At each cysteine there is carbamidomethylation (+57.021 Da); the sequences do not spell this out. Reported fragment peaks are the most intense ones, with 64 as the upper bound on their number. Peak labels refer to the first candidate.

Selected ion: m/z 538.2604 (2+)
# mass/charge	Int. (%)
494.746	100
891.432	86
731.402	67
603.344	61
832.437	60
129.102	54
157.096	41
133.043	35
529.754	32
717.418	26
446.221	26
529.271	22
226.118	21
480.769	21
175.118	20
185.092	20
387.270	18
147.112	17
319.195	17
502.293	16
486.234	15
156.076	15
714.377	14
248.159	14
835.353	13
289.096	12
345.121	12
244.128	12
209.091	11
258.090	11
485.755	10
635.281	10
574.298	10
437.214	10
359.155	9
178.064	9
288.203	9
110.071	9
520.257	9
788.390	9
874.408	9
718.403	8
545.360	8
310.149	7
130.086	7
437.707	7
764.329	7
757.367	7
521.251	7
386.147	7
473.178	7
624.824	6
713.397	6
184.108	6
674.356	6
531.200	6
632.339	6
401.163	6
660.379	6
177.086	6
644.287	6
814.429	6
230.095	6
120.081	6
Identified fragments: 133.04 -> imm C(cam), 157.10 -> a2, 175.12 -> y1, 185.09 -> b2, 230.10 -> internal PC-CO, 258.09 -> internal PC, 288.20 -> y2, 289.10 -> internal CQ, 345.12 -> b3, 386.15 -> internal PCQ, 387.27 -> y3, 437.21 -> y7-H2O^2, 437.71 -> y7-NH3^2, 446.22 -> y7^2, 473.18 -> b4, 486.23 -> y8-NH3^2, 494.75 -> y8^2, 502.29 -> y4, 603.34 -> y5, 713.40 -> y6-H2O, 714.38 -> y6-NH3, 731.40 -> y6, 874.41 -> y7-NH3, 891.43 -> y7
Proposed peptide: SPCQTDVLR
Assignment confidence: secure
PTMs: only the fixed ones | Elemental formula: C43H74N14O16S | Mass error: -6.1 ppm | Matched intensity: 54% | Bond coverage: 8 of 8 | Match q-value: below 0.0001 | Taxon: Homo sapiens | Precursor neutral mass: 1074.506 Da | Residues the ladder does not order: none

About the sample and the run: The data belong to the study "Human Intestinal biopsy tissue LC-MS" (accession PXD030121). Sample: Homo sapiens. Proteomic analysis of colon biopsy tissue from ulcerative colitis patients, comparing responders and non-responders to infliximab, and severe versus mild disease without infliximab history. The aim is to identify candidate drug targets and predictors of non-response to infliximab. Biopsy ground in liquid nitrogen, TCA/acetone precipitation, urea solubilisation, reduction/alkylation, trypsin digestion; EASY-nLC 1200 nanoflow LC, Orbitrap Exploris 480, label-free. Sample conditions: material: colon biopsy tissue; clinical group: severe ulcerative colitis; treatment: none (no infliximab history). Digestion was done with trypsin. Run on Orbitrap Exploris 480, fragmented with HCD.